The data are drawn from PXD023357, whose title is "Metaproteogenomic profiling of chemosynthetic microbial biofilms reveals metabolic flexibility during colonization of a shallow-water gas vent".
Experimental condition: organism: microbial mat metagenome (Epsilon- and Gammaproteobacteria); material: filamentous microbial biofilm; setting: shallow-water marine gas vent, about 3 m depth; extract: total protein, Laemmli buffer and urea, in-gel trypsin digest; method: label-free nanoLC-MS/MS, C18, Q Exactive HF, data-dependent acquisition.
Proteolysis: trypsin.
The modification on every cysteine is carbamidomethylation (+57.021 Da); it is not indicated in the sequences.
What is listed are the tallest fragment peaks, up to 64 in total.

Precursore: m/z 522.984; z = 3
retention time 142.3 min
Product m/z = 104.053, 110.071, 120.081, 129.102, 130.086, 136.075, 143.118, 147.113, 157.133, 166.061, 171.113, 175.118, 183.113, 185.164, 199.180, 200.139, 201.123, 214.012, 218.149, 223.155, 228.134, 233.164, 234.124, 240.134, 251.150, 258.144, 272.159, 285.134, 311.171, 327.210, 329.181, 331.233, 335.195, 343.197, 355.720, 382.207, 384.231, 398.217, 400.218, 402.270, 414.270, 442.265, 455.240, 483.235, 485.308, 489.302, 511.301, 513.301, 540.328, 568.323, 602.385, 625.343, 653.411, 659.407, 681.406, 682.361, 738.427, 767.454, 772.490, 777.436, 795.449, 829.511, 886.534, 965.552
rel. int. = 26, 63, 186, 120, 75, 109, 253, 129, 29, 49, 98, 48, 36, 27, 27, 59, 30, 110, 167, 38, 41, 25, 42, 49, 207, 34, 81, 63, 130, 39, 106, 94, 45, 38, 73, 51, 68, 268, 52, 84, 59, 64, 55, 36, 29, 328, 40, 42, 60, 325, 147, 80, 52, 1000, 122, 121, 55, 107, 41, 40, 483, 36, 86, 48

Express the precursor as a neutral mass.
Mass (neutral) 1565.930 Da, computed as (m/z − 1.00728) × 3.

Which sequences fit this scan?
IHFIGIGGIGLSALAK (99%)

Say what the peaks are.
110.071 (imm(H)), 120.081 (imm(F)), 129.102 (y1-H2O), 130.086 (y1-NH3), 143.118 (int IG-CO), 147.113 (y1), 171.113 (int IG), 200.139 (y2-H2O), 201.123 (y2-NH3), 218.149 (y2), 223.155 (a2), 228.134 (int GIG), 240.134 (int GLS-H2O), 251.150 (b2), 258.144 (int GLS), 272.159 (int LSA), 285.134 (int HF), 329.181 (int GLSA), 331.233 (y3), 343.197 (int SALA), 398.217 (b3), 402.270 (y4), 455.240 (int HFIG), 489.302 (y5), 511.301 (b4), 540.328 (a5), 568.323 (b5), 602.385 (y6), 653.411 (a6), 659.407 (y7), 681.406 (b6), 738.427 (b7), 767.454 (a8), 772.490 (y8), 777.436 (b8-H2O), 795.449 (b8), 829.511 (y9), 886.534 (y10), 965.552 (b10)

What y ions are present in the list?
y1, y2, y3, y4, y5, y6, y7, y8, y9 and y10.

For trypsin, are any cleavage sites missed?
The peptide contains none.

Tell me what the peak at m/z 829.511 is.
For m/z 829.511, the assignment is y9: the last 9 residues (GIGLSALAK), charge 1+.

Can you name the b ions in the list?
b2, b3, b4, b5, b6, b7, b8 and b10.